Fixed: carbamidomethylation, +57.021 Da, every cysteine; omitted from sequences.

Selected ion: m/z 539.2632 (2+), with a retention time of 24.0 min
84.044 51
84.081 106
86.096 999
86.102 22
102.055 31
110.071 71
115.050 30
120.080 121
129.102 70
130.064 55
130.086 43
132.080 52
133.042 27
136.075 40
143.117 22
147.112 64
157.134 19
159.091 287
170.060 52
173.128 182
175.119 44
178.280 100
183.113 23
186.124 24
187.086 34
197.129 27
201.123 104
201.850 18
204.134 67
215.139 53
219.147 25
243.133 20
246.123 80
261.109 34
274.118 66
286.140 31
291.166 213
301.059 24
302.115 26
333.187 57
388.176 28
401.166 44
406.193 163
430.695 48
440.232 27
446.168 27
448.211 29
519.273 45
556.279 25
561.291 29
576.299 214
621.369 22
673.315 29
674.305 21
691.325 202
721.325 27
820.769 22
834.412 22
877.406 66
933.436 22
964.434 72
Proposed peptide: ISWDGLDSGK
Est. probability: 0.99
Formula: C47H72N12O17
Calculated mass: 1076.5138 Da
Precursor error: -1.8 ppm
Bond coverage: 9 of 9
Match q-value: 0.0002
Source protein: Phosphatidylethanolamine-binding protein 1 (PEBP1, P30086)
Protein's organism: Homo sapiens
Specificity: one end was not made by the enzyme
Stretches of unproven order: none
Labelled peaks: 84.081 (immonium K-NH3); 86.096 (immonium L/I); 129.102 (y1-H2O); 130.086 (y1-NH3); 147.112 (y1); 159.091 (immonium W); 173.128 (a2); 183.113 (b2-H2O); 186.124 (y2-H2O); 201.123 (b2); 204.134 (y2); 246.123 (internal-SW-CO); 274.118 (internal-SW); 286.140 (internal-DGL); 291.166 (y3); 302.115 (internal-WD); 401.166 (internal-DGLD); 406.193 (y4); 430.695 (y8-NH3++); 446.168 (internal-SWDG); 519.273 (y5); 576.299 (y6); 673.315 (y7-H2O); 691.325 (y7); 877.406 (y8); 964.434 (y9)

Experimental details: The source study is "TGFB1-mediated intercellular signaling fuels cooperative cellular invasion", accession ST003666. Sample organism: Homo sapiens. The study asks how leader and follower cell subpopulations, isolated from a collectively invading cancer cell population by image-guided selection (SaGA), communicate during cooperative invasion. Conditioned media from the two subpopulations were compared by label-free proteomics to define differences in their secreted proteins. Sample details: material: conditioned medium; strain: leader subpopulation. Protease used: trypsin. Setup: Thermo Orbitrap Fusion Lumos Tribrid, HCD.